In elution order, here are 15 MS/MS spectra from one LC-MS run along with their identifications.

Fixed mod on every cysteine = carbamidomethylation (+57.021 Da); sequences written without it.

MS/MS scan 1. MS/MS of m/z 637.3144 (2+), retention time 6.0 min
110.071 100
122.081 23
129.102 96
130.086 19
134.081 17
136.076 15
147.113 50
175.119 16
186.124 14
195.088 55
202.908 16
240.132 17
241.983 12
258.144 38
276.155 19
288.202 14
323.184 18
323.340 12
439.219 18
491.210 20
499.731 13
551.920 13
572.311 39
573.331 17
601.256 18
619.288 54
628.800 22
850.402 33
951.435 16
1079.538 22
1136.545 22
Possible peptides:
#1 HGKTPNEAYEK | 99%
Peak identities: 110.071 [imm H], 129.102 [y1-H2O], 130.086 [y1-NH3], 136.076 [imm Y], 147.113 [y1], 186.124 [int(GK)], 195.088 [b2], 258.144 [y2-H2O], 276.155 [y2], 323.184 [b3], 439.219 [y3], 499.731 [b9(2+)], 628.800 [parent-NH3(2+)], 850.402 [y7], 951.435 [y8], 1079.538 [y9], 1136.545 [y10]

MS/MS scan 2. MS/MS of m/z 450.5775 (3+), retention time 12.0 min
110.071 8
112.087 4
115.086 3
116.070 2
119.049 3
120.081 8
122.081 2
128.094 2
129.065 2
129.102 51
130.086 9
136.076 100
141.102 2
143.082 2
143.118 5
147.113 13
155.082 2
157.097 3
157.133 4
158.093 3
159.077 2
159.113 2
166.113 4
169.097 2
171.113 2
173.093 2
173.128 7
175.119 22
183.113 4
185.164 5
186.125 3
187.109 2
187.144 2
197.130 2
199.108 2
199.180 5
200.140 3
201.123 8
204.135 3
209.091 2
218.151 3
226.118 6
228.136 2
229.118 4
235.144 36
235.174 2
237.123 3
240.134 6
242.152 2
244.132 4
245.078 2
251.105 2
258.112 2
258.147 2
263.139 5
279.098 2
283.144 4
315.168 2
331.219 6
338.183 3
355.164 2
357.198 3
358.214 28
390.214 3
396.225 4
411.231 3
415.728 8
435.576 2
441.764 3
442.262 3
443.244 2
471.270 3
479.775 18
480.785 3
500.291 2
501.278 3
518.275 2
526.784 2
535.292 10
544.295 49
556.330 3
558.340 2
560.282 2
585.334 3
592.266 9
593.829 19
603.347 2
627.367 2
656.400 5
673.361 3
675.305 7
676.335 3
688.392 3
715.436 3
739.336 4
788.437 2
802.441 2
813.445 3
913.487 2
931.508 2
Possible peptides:
#1 YVEKDAALERR | 99%
Peak identities: 112.087 [imm R-NH3], 115.086 [int(AA-CO)], 136.076 [imm Y], 143.082 [int(AA)], 158.093 [y1-NH3], 166.113 [y2(2+)], 175.119 [y1], 201.123 [int(VE-CO)], 229.118 [int(VE)], 235.144 [a2], 240.134 [int(EK-H2O)], 258.147 [int(EK)], 263.139 [b2], 315.168 [int(KDA)], 331.219 [y2], 358.214 [y6(2+)], 396.225 [y10(3+)], 415.728 [y7(2+)], 479.775 [y8(2+)], 535.292 [y9-H2O(2+)], 544.295 [y9(2+)], 593.829 [y10(2+)]

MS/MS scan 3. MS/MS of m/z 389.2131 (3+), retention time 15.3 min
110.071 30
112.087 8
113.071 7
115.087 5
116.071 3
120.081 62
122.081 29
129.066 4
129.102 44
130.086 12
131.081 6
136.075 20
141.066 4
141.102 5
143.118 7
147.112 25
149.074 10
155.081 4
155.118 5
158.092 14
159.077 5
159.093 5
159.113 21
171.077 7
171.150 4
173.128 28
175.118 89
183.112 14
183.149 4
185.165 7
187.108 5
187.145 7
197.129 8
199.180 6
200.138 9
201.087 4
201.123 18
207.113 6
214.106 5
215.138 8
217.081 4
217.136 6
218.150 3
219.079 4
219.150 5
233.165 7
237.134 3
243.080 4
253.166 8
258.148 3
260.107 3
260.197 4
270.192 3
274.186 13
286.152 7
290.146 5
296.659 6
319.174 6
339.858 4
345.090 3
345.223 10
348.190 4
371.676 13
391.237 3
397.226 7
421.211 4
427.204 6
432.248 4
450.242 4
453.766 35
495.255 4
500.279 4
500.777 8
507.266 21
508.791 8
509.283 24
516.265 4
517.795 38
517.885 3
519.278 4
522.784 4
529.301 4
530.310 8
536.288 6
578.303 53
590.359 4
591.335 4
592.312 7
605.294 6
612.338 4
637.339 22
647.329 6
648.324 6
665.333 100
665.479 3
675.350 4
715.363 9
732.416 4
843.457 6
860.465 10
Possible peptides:
#1 MQIRPLHDR | 99%
Peak identities: 110.071 [imm H], 112.087 [imm R-NH3], 158.092 [y1-NH3], 175.118 [y1], 214.106 [y3(2+)], 243.080 [b2-NH3], 260.107 [b2], 290.146 [y2], 319.174 [y5(2+)], 397.226 [y6(2+)], 427.204 [y3], 453.766 [y7(2+)], 508.791 [y8-H2O(2+)], 509.283 [y8-NH3(2+)], 517.795 [y8(2+)], 637.339 [y5]

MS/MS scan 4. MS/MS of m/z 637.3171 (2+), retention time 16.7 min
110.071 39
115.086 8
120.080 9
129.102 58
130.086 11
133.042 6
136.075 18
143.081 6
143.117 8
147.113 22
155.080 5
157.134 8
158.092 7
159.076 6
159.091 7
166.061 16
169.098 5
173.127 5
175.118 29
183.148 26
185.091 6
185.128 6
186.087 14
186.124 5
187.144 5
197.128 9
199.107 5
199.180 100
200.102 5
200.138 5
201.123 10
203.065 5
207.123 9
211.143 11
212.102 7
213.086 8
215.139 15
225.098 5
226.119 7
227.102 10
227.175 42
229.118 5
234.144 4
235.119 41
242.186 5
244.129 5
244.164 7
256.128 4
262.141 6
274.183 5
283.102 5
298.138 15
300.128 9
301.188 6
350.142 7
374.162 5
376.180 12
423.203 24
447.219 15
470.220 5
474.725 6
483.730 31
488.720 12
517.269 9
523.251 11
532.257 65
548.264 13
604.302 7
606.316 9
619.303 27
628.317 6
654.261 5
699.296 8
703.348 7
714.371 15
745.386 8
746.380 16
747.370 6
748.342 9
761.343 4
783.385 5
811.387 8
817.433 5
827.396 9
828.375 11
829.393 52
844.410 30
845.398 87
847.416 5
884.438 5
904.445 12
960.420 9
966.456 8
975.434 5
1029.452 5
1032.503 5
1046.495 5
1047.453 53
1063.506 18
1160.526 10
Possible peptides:
#1 ILSDPEATANDK | 99%
Peak identities: 129.102 [y1-H2O], 130.086 [y1-NH3], 147.113 [y1], 199.180 [a2], 227.175 [b2], 244.129 [y2-H2O], 262.141 [y2], 298.138 [int(PEA)], 376.180 [y3], 423.203 [y8(2+)], 447.219 [y4], 470.220 [int(PEATA)], 548.264 [y5], 619.303 [y6], 628.317 [parent-H2O(2+)], 748.342 [y7], 827.396 [y8-H2O], 828.375 [y8-NH3], 845.398 [y8], 960.420 [y9], 1029.452 [y10-H2O], 1047.453 [y10], 1160.526 [y11]

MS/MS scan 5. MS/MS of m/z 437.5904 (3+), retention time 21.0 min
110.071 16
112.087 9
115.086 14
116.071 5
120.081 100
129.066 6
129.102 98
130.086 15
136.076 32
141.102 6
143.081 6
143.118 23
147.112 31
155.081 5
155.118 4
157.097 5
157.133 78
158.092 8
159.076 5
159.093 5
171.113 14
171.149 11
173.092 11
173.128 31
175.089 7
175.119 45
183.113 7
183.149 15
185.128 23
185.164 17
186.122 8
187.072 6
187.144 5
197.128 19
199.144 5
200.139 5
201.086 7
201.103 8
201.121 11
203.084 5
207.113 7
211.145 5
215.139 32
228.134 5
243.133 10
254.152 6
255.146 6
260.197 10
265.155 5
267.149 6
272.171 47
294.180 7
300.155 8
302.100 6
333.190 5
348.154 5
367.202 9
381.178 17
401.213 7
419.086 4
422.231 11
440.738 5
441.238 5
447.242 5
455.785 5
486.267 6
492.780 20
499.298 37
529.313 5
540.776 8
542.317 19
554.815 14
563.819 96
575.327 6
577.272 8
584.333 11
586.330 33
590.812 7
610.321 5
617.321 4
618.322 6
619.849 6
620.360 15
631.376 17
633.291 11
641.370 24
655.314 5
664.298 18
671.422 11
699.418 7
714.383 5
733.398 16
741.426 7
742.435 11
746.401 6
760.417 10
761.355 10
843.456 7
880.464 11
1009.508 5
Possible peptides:
#1 ALESLRPVAQAR | 99%
Peak identities: 112.087 [imm R-NH3], 157.133 [a2], 158.092 [y1-NH3], 175.119 [y1], 185.128 [b2], 455.785 [y8(2+)], 486.267 [int(ESLR)], 499.298 [y9(2+)], 554.815 [y10-H2O(2+)], 563.819 [y10(2+)], 620.360 [y11(2+)], 641.370 [y6]
Further peaks fit a co-eluting peptide: KVAEFFGKEPR (3+), giving 272.171 [y2], 401.213 [y3], 586.330 [y5], 733.398 [y6], 880.464 [y7], 1009.508 [y8]

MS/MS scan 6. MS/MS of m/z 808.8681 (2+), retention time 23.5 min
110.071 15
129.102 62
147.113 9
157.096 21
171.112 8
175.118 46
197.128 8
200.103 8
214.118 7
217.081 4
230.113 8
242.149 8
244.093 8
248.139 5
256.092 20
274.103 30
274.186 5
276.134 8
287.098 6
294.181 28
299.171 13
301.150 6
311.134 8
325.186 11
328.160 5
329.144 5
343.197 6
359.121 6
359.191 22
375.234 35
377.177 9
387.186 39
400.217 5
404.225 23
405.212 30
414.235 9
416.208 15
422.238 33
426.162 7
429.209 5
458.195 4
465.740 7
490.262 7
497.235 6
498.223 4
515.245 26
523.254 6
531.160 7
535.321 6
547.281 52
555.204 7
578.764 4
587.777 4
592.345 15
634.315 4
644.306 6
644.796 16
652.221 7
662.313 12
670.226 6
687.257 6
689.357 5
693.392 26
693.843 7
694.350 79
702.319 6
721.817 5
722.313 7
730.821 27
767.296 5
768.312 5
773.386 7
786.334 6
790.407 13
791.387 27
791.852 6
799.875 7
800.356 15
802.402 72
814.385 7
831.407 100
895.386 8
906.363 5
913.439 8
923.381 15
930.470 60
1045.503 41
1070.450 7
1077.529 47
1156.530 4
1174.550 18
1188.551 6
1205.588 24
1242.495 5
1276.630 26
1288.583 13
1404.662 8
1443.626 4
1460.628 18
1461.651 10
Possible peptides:
#1 GVGDNEDVHFGDTVR | 99%
Peak identities: 110.071 [imm H], 129.102 [a2], 157.096 [b2], 175.118 [y1], 214.118 [b3], 217.081 [int(DT)], 244.093 [int(NE)], 256.092 [int(GDT-H2O)], 274.103 [int(GDT)], 274.186 [y2], 287.098 [int(GDN)], 301.150 [a4], 311.134 [b4-H2O], 329.144 [b4], 359.121 [int(DNE)], 375.234 [y3], 416.208 [y7(2+)], 426.162 [b5-NH3], 465.740 [y8(2+)], 490.262 [y4], 523.254 [y9(2+)], 547.281 [y5], 555.204 [b6-NH3], 587.777 [y10(2+)], 644.796 [y11(2+)], 670.226 [b7-NH3], 687.257 [b7], 694.350 [y6], 721.817 [b14(2+)], 722.313 [y13-NH3(2+)], 730.821 [y13(2+)], 768.312 [b8-H2O], 800.356 [parent-NH3(2+)], 814.385 [y7-NH3], 831.407 [y7], 895.386 [a9], 906.363 [b9-NH3], 923.381 [b9], 930.470 [y8], 1045.503 [y9], 1070.450 [b10], 1156.530 [y10-H2O], 1174.550 [y10], 1242.495 [b12], 1288.583 [y11], 1460.628 [y13]

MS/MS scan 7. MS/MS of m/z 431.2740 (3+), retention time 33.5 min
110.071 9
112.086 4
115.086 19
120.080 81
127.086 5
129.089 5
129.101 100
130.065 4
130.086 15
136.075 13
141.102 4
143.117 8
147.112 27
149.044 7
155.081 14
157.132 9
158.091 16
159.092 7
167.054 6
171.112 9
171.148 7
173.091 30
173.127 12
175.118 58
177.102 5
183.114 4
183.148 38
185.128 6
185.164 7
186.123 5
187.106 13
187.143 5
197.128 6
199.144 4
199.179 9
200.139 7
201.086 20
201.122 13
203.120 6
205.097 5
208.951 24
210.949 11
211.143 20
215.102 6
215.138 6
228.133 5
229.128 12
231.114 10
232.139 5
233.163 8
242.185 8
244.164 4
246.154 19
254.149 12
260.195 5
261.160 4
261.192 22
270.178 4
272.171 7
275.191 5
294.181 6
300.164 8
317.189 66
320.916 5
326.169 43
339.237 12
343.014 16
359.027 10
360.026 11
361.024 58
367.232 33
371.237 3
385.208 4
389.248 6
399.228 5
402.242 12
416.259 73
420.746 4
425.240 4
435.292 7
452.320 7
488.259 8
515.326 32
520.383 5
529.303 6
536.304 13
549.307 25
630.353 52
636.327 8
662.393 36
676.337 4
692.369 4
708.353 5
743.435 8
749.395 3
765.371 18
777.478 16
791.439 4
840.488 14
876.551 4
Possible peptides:
#1 IKPLPLDVVAAR | 98%
Peak identities: 112.086 [imm R-NH3], 158.091 [y1-NH3], 175.118 [y1], 229.128 [y2-NH3], 242.185 [b2], 246.154 [y2], 270.178 [int(VVA)], 275.191 [b5(2+)], 300.164 [y3-NH3], 317.189 [y3], 326.169 [int(PLD)], 339.237 [b3], 385.208 [int(DVVA)], 389.248 [b7(2+)], 399.228 [y4-NH3], 416.259 [y4], 420.746 [y8(2+)], 425.240 [int(PLDV)], 435.292 [b4-NH3], 452.320 [b4], 515.326 [y5], 536.304 [int(PLPLD)], 630.353 [y6], 743.435 [y7], 777.478 [b7], 840.488 [y8], 876.551 [b8]

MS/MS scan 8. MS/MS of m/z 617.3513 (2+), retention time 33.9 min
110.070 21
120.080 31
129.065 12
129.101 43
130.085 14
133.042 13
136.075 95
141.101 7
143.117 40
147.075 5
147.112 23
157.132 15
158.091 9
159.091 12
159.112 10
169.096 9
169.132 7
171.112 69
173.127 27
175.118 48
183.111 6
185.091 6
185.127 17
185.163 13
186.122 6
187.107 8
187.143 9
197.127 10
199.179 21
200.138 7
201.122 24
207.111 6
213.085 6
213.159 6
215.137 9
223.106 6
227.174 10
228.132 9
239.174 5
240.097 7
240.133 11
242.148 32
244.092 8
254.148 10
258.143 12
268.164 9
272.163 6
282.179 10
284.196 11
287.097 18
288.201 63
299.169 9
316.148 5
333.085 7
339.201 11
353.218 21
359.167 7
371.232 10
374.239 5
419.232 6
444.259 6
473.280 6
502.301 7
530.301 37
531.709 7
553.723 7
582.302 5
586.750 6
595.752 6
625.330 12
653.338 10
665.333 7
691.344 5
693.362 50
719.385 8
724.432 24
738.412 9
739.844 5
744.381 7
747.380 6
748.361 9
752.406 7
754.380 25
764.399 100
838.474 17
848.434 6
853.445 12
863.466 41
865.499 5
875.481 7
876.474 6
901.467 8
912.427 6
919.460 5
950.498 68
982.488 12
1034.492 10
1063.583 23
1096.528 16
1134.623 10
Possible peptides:
#1 VALSVAYGALNR | 99%
Peak identities: 129.065 [int(GA)], 136.075 [imm Y], 143.117 [a2], 157.132 [int(AL-CO)], 158.091 [y1-NH3], 159.112 [int(SV-CO)], 169.096 [int(SV-H2O)], 171.112 [b2], 173.127 [int(LS-CO)], 175.118 [y1], 183.111 [int(LS-H2O)], 185.127 [int(AL)], 187.107 [int(SV)], 200.138 [int(LN-CO)], 201.122 [int(LS)], 228.132 [int(LN)], 240.133 [int(SVA-H2O)], 242.148 [int(GAL)], 258.143 [int(SVA)], 284.196 [b3], 299.169 [int(ALN)], 353.218 [b4-H2O], 473.280 [y4], 530.301 [y5], 693.362 [y6], 747.380 [y7-NH3], 764.399 [y7], 863.466 [y8], 950.498 [y9], 1063.583 [y10], 1134.623 [y11]

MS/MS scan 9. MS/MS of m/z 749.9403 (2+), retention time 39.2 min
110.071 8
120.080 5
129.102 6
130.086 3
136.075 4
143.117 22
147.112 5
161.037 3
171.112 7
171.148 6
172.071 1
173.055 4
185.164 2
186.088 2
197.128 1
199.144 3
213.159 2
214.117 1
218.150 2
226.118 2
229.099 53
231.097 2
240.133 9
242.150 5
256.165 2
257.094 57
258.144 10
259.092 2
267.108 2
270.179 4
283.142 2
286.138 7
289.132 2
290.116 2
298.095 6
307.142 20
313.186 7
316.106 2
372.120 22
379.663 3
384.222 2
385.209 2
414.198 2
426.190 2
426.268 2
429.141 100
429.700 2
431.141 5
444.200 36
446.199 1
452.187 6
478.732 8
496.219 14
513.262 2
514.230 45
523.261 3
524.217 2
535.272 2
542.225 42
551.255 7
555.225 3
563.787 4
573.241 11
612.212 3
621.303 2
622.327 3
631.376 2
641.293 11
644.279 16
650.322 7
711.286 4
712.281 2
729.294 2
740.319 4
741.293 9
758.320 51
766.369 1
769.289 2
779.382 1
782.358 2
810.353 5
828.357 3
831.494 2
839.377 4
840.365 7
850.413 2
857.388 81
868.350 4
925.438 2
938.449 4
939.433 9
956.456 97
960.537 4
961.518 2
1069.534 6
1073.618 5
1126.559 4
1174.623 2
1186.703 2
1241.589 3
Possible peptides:
#1 AVAALLETVKGEVAK | 90%
Peak identities: 129.102 [y1-H2O], 130.086 [y1-NH3], 143.117 [a2], 147.112 [y1], 171.112 [b2], 218.150 [y2], 242.150 [b3], 313.186 [b4], 426.268 [b5], 631.376 [y6], 831.494 [y8], 960.537 [y9], 1073.618 [y10], 1186.703 [y11]

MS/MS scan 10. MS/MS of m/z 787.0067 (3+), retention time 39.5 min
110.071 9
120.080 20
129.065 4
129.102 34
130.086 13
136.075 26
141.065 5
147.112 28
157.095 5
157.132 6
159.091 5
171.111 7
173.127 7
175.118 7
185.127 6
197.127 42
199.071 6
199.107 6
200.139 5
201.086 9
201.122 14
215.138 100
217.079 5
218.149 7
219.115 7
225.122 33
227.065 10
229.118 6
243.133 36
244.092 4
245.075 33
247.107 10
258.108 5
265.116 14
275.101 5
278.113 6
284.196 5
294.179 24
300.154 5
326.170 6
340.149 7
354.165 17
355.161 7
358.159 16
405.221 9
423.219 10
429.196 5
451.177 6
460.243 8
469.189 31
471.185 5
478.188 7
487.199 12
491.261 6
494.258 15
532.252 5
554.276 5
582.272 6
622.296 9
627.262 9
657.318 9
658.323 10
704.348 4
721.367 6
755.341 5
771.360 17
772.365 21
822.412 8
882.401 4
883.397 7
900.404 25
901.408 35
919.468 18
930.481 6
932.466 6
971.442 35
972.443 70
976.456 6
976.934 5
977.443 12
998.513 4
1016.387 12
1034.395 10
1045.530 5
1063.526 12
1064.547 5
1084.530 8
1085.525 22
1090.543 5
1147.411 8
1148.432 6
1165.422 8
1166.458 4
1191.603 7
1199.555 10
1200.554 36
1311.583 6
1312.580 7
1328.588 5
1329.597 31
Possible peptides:
#1 EYDPEREDMMGSPTVMSWAK | 99%
Peak identities: 129.102 [y1-H2O], 130.086 [y1-NH3], 136.075 [imm Y], 147.112 [y1], 159.091 [imm W], 200.139 [y2-H2O], 201.122 [y2-NH3], 218.149 [y2], 265.116 [a2], 275.101 [b2-H2O], 460.243 [y8(2+)], 491.261 [y4], 622.296 [y5], 704.348 [y6-NH3], 721.367 [y6], 822.412 [y7], 919.468 [y8], 976.456 [y17(2+)], 1016.387 [b8-H2O], 1034.395 [b8], 1045.530 [y10-H2O], 1063.526 [y10], 1148.432 [b9-NH3]

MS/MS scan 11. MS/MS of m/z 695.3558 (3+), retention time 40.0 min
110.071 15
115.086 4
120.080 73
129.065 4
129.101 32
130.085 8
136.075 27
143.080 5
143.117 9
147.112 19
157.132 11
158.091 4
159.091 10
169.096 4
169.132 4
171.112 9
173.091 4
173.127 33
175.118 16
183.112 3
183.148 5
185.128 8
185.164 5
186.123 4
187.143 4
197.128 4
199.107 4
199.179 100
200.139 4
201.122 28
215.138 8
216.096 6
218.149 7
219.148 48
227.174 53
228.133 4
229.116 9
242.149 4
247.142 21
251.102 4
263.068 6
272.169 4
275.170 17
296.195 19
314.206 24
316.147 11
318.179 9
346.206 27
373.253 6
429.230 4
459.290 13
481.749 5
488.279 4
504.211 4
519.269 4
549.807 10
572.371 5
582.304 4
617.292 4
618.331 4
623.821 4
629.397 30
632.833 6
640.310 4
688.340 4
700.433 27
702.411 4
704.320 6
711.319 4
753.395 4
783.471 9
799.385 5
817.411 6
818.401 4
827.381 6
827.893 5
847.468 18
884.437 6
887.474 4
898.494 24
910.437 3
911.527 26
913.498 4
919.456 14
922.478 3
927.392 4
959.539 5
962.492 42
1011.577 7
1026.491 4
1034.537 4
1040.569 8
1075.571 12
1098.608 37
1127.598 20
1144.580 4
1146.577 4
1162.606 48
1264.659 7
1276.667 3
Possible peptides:
#1 FVALMEEHSEPLNVDVVR | 98%
Peak identities: 110.071 [imm H], 120.080 [imm F], 158.091 [y1-NH3], 175.118 [y1], 219.148 [a2], 247.142 [b2], 318.179 [b3], 373.253 [y3], 488.279 [y4], 623.821 [y11-H2O(2+)], 632.833 [y11(2+)], 688.340 [y12-H2O(2+)], 911.527 [y8], 919.456 [y16(2+)], 1040.569 [y9], 1127.598 [y10], 1264.659 [y11]
Further peaks fit a co-eluting peptide: ILSLDM[+15.9949]AGLIAGAK (2+), giving 147.112 [y1], 218.149 [y2], 227.174 [b2], 275.170 [y3], 314.206 [b3], 346.206 [y4], 459.290 [y5], 572.371 [y6], 629.397 [y7], 700.433 [y8], 817.411 [b8], 847.468 [y9], 962.492 [y10], 1075.571 [y11], 1162.606 [y12]

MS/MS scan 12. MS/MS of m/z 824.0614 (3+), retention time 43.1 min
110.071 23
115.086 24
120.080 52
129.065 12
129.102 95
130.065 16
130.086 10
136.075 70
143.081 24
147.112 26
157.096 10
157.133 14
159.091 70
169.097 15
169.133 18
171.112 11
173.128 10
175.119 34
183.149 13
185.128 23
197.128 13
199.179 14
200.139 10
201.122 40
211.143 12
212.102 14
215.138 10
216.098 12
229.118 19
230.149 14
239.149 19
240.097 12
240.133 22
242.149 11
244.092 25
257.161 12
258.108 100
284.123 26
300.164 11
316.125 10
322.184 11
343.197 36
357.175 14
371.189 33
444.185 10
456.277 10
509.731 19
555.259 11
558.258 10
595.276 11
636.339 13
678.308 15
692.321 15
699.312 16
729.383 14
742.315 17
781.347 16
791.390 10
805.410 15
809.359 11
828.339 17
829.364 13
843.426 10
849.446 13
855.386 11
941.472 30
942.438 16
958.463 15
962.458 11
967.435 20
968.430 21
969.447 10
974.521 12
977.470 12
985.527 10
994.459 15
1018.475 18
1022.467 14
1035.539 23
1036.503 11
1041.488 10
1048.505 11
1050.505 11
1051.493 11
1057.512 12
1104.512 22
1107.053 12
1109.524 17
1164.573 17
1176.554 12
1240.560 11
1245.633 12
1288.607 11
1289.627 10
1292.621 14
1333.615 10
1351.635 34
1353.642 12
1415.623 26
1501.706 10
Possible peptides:
#1 AADILWEQKPNYWIM[+15.9949]TEM[+15.9949]AK | 90%
Peak identities: 115.086 [a2], 129.102 [y1-H2O], 130.086 [y1-NH3], 136.075 [imm Y], 143.081 [b2], 147.112 [y1], 159.091 [imm W], 200.139 [y2-H2O], 201.122 [y2-NH3], 240.097 [b3-H2O], 258.108 [b3], 343.197 [a4], 371.189 [b4], 444.185 [int(WEQ)], 595.276 [y5], 678.308 [y6-CH4SO], 699.312 [y11-H2O(2+)], 742.315 [y6], 791.390 [y7-CH4SO], 855.386 [y7], 977.470 [y8-CH4SO], 1041.488 [y8], 1050.505 [y16(2+)], 1107.053 [y17(2+)], 1164.573 [y18(2+)], 1351.635 [y11-CH4SO], 1415.623 [y11]

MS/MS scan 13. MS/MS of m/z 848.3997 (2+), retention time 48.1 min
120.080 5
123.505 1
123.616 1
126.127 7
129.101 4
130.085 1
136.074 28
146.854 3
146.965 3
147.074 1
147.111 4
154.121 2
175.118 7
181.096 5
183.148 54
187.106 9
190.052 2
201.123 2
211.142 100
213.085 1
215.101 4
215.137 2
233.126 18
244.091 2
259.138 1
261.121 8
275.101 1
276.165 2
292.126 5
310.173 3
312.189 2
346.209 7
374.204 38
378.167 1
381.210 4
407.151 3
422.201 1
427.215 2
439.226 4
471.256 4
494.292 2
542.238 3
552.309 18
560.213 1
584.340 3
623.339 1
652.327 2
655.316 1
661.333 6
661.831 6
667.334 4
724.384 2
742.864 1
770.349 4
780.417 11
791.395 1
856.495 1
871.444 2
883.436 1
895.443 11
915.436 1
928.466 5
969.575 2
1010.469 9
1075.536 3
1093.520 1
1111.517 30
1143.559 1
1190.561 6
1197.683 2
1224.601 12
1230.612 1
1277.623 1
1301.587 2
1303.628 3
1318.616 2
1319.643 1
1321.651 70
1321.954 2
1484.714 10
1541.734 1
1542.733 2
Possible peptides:
#1 DVYQDFGFTEIAYK | 90%
Peak identities: 120.080 [imm F], 129.101 [y1-H2O], 130.085 [y1-NH3], 136.074 [imm Y], 147.111 [y1], 187.106 [a2], 215.101 [b2], 310.173 [y2], 381.210 [y3], 494.292 [y4], 623.339 [y5], 724.384 [y6], 871.444 [y7], 928.466 [y8], 1075.536 [y9], 1190.561 [y10], 1301.587 [y11-NH3], 1318.616 [y11]

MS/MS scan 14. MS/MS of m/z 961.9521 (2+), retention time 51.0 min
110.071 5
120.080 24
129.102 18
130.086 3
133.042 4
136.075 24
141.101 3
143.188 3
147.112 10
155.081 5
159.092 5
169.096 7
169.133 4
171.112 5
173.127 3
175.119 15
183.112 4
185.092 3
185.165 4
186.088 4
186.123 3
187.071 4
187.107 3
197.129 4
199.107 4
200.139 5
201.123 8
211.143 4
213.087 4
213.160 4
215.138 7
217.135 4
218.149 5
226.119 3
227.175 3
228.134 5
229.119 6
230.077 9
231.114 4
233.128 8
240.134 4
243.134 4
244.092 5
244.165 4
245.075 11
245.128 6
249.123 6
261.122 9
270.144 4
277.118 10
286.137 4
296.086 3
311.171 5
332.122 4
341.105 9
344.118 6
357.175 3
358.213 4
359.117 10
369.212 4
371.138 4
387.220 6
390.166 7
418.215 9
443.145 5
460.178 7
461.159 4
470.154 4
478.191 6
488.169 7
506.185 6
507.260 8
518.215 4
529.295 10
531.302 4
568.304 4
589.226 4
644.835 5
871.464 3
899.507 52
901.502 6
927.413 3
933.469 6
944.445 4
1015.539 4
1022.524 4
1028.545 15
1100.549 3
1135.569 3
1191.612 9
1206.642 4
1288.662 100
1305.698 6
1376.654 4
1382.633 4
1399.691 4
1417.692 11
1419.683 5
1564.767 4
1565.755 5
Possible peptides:
#1 GGDEFEPYEPSALLGWR | 99%
Peak identities: 120.080 [imm F], 136.075 [imm Y], 159.092 [imm W], 171.112 [int(LG)], 175.119 [y1], 185.092 [int(PS)], 227.175 [int(LL)], 230.077 [b3], 233.128 [int(PY-CO)], 245.075 [int(DE)], 249.123 [int(EF-CO)], 261.122 [int(PY)], 277.118 [int(EF)], 341.105 [b4-H2O], 359.117 [b4], 369.212 [int(PSAL)], 390.166 [int(EPY)], 418.215 [y3], 478.191 [a5], 488.169 [b5-H2O], 506.185 [b5], 531.302 [y4], 644.835 [y11(2+)], 899.507 [y8], 1028.545 [y9], 1191.612 [y10], 1288.662 [y11], 1399.691 [y12-H2O], 1417.692 [y12], 1564.767 [y13]

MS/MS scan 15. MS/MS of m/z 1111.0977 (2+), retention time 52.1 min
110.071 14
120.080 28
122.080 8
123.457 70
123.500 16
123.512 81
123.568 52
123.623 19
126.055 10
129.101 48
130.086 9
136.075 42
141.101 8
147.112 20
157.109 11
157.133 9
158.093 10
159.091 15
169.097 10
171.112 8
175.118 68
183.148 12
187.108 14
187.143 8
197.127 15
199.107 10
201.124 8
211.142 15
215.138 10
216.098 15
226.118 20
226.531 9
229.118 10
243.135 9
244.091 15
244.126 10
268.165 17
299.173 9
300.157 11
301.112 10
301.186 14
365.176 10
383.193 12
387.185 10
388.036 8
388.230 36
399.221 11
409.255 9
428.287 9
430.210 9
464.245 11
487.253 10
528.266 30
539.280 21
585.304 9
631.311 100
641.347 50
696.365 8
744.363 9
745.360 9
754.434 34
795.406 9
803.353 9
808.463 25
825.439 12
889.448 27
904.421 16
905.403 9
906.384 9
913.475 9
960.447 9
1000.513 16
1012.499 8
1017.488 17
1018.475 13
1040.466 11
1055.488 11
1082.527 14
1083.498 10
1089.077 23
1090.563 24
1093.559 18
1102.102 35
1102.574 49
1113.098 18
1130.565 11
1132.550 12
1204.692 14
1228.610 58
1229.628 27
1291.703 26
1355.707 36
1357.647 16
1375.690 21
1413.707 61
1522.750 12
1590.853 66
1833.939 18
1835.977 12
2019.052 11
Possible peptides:
#1 [-17.0265]-QLASVGIRPWLLTGDNEAAAR | 90%
Peak identities: 157.109 [y1-H2O], 158.093 [y1-NH3], 159.091 [imm W], 175.118 [y1], 197.127 [a2], 226.118 [int(SVG-H2O)], 244.126 [int(SVG)], 268.165 [a3], 365.176 [b4-H2O], 383.193 [b4], 387.185 [int(LTGD)], 388.230 [y4], 464.245 [b5-H2O], 539.280 [b6], 631.311 [y6], 803.353 [y8], 808.463 [b8], 1017.488 [y10], 1102.574 [parent-NH3(2+)], 1130.565 [y11], 1204.692 [b11], 1413.707 [y13], 1590.853 [b15], 1833.939 [b17]

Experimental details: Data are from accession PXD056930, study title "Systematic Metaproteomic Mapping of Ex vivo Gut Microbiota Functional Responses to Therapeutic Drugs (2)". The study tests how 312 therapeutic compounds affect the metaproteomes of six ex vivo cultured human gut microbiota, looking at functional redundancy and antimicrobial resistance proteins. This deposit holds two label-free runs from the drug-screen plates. Ex vivo fecal microbiota cultured with drugs; proteins trypsin-digested; label-free nanoLC-MS/MS on C18 tip column, 1 h gradient, Orbitrap Exploris 480, DDA top-15 HCD. Cleavage enzyme: trypsin. Tandem mass spectra were obtained on Orbitrap Exploris 480 by means of HCD fragmentation.